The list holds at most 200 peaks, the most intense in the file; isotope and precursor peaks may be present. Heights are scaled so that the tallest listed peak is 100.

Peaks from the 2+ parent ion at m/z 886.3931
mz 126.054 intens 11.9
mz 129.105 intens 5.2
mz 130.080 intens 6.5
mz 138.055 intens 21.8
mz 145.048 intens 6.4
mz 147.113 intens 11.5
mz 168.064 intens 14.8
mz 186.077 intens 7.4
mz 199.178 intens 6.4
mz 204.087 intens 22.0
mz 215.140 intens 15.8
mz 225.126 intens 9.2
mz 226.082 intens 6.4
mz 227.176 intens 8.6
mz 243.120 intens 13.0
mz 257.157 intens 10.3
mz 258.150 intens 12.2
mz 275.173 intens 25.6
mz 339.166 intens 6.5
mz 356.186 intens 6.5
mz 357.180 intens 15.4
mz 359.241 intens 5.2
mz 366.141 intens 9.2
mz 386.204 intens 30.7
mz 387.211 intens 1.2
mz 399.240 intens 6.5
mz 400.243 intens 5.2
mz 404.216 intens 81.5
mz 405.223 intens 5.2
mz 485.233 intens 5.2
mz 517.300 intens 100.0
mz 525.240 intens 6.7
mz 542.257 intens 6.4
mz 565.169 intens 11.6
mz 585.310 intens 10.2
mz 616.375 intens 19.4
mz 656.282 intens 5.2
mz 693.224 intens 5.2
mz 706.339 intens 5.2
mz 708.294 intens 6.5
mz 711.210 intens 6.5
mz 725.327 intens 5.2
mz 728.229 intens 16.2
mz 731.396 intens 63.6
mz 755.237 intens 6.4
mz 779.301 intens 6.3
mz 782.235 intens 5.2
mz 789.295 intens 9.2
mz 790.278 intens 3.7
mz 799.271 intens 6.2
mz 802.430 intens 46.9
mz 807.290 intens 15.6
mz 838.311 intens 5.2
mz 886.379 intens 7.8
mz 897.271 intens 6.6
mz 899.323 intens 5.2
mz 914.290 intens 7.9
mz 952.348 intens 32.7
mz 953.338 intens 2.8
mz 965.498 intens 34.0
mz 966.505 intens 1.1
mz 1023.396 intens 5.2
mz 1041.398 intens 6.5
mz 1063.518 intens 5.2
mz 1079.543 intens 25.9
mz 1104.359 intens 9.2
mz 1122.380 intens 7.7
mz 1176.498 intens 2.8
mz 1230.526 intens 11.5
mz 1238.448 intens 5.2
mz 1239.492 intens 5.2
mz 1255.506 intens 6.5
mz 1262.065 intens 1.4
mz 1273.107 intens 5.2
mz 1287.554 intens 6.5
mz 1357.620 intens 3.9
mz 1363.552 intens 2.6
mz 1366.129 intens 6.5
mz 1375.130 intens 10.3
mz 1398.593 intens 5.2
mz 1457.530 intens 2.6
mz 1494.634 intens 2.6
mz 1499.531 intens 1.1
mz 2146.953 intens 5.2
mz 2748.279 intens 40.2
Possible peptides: {"EINQGC(triox)NYADVIEQK": "strong"}
Elemental formula: C72H114N20O30S | Precursor error: -0.8 ppm | Explained intensity: 61% | Bonds covered: 12 of 14 | From protein: Salivary lipocalin (TSGP1, F6K8G8) | Precursor neutral mass: 1770.772 Da
Explained peaks: 147.113 = y1 +K, 275.173 = y2 +Q, 404.216 = y3 +E, 517.300 = y4 +I, 616.375 = y5 +V, 731.396 = y6 +D, 802.430 = y7 +A, 965.498 = y8 +Y, 1079.543 = y9 +N, 1230.526 = y10 +C(triox), 1287.554 = y11 +G, 357.180 = b3 +EIN, 485.233 = b4 +Q, 542.257 = b5 +G, 807.290 = b7 +C(triox)N, 1041.398 = b9 +YA, 1255.506 = b11 +DV, 258.150 = y2-NH3, 386.204 = y3-H2O, 1398.593 = y12-NH3, 225.126 = b2-H2O, 339.166 = b3-H2O, 525.240 = b5-NH3, 789.295 = b7-H2O, 790.278 = b7-NH3, 952.348 = b8-H2O, 953.338 = b8-NH3, 1023.396 = b9-H2O, 1238.448 = b11-NH3, 215.140 = a2, 779.301 = a7, 387.211 = y3-H2O isotope, 405.223 = y3 isotope, 966.505 = y8 isotope

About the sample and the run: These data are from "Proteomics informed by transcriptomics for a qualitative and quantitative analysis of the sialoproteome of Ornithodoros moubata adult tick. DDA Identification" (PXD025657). The sample was obtained from Ornithodoros moubata. Conditions of this sample: material: saliva; time: adult. Cleaved with trypsin. For these measurements the instrument was TripleTOF 6600.